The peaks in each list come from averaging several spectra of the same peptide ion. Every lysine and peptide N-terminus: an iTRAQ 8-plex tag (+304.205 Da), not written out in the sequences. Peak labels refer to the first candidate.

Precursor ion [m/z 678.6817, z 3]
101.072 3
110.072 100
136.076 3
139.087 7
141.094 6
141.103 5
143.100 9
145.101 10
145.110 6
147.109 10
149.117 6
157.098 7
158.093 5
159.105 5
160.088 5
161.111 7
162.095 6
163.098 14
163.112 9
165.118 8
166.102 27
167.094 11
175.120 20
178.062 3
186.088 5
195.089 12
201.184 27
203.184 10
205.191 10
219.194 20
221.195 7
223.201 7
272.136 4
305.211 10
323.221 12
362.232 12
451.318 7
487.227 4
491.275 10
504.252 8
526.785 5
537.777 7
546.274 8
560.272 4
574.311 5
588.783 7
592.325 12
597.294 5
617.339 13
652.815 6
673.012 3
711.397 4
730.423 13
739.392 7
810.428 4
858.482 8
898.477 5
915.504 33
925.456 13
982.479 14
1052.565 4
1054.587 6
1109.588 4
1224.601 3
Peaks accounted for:
110.072,immonium H
915.504,y8
175.120,y1
982.479,b7
730.423,y6
617.339,y5
925.456,b6
195.089,internal-GH
592.325,b3
362.232,b1
167.094,internal-GH-CO
305.211,tag ion
491.275,b2
858.482,y7
504.252,y4
739.392,b4
588.783,b9 2+
652.815,b10 2+
526.785,y9 2+
574.311,b3-H2O
898.477,y8-NH3
158.093,y1-NH3
186.088,internal-GQ
810.428,b5
711.397,a4
1109.588,y10
1052.565,y9
272.136,y2-NH3
560.272,b8 2+
487.227,y4-NH3
101.072,immonium Q
673.012,p-NH3 3+
1224.601,y11
Likeliest peptide: GETFADGHGQLLNTNR
Conf.: secure
Molecular formula: C79[13C]7H136N27[15N]O29
Monoisotopic mass: 2033.0233 Da
Share of listed intensity explained: 57%
Cleavages seen: 13 of 15
Protein's organism: Escherichia coli
Order not shown by the fragments: N13-N15

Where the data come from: This one is from Escherichia coli. Fragmentation was done with HCD.